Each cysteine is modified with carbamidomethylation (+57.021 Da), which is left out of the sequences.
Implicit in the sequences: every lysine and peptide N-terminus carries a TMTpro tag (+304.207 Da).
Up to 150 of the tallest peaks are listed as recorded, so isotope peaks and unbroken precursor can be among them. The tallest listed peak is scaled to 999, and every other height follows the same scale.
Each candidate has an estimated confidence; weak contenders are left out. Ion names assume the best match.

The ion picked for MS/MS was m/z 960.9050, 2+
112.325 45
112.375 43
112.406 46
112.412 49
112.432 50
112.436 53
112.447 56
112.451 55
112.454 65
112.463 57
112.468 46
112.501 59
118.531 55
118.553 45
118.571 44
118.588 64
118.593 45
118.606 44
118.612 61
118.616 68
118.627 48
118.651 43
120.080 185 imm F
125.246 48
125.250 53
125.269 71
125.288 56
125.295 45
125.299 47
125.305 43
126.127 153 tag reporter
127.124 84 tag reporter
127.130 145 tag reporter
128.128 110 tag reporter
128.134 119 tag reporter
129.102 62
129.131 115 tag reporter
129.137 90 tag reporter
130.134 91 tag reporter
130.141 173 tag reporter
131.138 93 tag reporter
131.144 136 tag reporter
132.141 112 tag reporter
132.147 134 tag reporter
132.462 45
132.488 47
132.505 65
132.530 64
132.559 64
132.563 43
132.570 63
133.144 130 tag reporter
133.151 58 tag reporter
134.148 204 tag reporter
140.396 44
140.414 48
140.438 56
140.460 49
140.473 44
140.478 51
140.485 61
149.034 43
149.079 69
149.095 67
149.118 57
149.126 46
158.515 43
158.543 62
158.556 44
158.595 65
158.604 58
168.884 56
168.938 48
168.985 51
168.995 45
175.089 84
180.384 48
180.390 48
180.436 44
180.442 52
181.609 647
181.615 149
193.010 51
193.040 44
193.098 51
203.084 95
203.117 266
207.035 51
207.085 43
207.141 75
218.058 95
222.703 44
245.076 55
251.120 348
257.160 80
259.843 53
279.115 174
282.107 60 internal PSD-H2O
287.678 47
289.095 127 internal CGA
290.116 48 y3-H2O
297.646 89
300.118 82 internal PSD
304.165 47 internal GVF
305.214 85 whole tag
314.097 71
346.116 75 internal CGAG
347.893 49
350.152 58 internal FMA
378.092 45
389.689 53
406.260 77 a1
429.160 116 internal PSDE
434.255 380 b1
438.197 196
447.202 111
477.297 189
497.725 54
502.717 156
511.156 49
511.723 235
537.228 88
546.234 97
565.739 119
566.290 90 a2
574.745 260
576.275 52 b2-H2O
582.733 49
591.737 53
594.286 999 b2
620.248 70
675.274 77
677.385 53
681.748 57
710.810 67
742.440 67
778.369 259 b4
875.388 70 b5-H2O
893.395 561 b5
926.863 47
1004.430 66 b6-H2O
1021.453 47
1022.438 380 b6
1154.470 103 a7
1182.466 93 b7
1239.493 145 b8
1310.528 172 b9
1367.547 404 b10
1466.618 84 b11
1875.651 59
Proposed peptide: ECPSDECGAGVFMAS, 99%
Modifications: only the fixed ones | Theoretical neutral mass: 1919.8024 Da | Precursor mass error: -3.6 ppm | Explained intensity: 45% | Bond coverage: 10 of 14 | Organism: Homo sapiens | Measured neutral mass: 1919.795 Da | Cleavage: one end was not made by the enzyme | Order not shown by the fragments: P3-S4, F12-S15

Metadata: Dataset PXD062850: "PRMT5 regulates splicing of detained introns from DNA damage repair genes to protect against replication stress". The sample comes from Homo sapiens. Conditions of this sample: material: Merkel cell carcinoma cells. Digested with trypsin. Note that the data were acquired on Orbitrap Eclipse with HCD fragmentation.